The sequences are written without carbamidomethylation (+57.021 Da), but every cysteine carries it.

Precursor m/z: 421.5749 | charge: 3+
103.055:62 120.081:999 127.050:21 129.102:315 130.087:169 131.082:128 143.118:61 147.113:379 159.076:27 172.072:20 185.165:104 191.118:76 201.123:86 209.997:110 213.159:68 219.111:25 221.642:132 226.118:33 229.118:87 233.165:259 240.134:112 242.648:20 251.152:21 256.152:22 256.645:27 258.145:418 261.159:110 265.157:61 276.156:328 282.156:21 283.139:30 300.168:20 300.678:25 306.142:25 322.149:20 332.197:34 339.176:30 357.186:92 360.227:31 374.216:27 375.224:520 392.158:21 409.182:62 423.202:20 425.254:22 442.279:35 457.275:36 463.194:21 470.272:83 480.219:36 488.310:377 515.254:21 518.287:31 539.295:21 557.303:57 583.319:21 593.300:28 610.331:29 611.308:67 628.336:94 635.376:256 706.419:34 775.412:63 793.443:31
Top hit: GNKGISAFIVEK
Chance of being right: 99%
Mods: none; Elemental formula: C57H95N15O17; Calculated mass: 1261.7030 Da; Explained intensity: 84%; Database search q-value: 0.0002; Protein match: Butyryl-CoA dehydrogenase (bcd2, Q18AQ1); Residues: 176-187; Protein's organism: Clostridioides difficile
Peaks accounted for: 147.113 = y1, 276.156 = y2, 375.224 = y3, 488.310 = y4, 635.376 = y5, 706.419 = y6, 793.443 = y7, 172.072 = b2, 300.168 = b3, 357.186 = b4, 470.272 = b5, 557.303 = b6, 628.336 = b7, 775.412 = b8, 129.102 = y1-H2O, 130.087 = y1-NH3, 258.145 = y2-H2O, 282.156 = b3-H2O, 283.139 = b3-NH3, 339.176 = b4-H2O, 539.295 = b6-H2O, 610.331 = b7-H2O, 611.308 = b7-NH3, 442.279 = a5, 131.082 = int. SA-CO, 159.076 = int. SA, 185.165 = int. IV-CO, 191.118 = int. AF-CO, 201.123 = int. IS, 213.159 = int. IV, 219.111 = int. AF, 229.118 = int. VE, 233.165 = int. FI-CO, 261.159 = int. FI, 306.142 = int. SAF, 332.197 = int. AFI, 360.227 = int. FIV, 120.081 = imm(F)

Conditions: Sampled organism(s): Clostridioides difficile 630. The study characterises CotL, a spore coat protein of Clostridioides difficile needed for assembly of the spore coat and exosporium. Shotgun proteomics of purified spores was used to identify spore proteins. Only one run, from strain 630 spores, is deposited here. Experimental condition: strain: 630; material: spores; extract: total spore proteins, urea 8 M. Peptides were generated by digestion with trypsin. The mass spectrometer used was Q Exactive HF, with HCD as the fragmentation method.